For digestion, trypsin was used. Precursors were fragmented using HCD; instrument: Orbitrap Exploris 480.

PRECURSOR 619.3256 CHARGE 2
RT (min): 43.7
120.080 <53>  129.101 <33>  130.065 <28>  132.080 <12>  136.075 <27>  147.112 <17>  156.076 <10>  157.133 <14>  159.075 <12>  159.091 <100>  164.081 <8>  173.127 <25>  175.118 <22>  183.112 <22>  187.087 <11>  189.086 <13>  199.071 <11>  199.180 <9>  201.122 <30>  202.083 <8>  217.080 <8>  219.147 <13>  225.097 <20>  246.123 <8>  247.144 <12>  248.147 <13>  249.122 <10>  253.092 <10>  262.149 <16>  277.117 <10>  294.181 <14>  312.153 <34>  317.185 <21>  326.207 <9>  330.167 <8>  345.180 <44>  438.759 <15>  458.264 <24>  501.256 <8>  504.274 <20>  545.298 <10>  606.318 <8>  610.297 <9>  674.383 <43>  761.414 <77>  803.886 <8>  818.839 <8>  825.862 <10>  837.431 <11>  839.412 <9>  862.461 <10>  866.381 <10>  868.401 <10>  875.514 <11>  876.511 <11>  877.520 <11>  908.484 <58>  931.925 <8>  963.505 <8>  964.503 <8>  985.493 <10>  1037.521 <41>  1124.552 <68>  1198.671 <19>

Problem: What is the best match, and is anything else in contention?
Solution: ISEFSGLLESR - 99%

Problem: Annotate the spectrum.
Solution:
y7+	761.414
y10+	1124.552
y8+	908.484
imm F	120.080
y6+	674.383
y9+	1037.521
b3-H2O+	312.153
b2+	201.122
a2+	173.127
y1+	175.118
b2-H2O+	183.112
y4+	504.274
y2+	262.149
internal SE-CO	189.086
internal SE-H2O	199.071
internal EF-CO	249.122
internal EF	277.117
b3+	330.167
internal SE	217.080

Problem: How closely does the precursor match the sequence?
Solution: The deviation from the calculated m/z of 619.3248 is +1.3 ppm.

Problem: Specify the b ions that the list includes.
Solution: b2 and b3.

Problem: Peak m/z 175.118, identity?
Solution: Assignment for m/z 175.118: y1+, i.e. the last residue (R), charge 1+.

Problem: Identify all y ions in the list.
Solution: y1, y2, y4, y6, y7, y8, y9 and y10.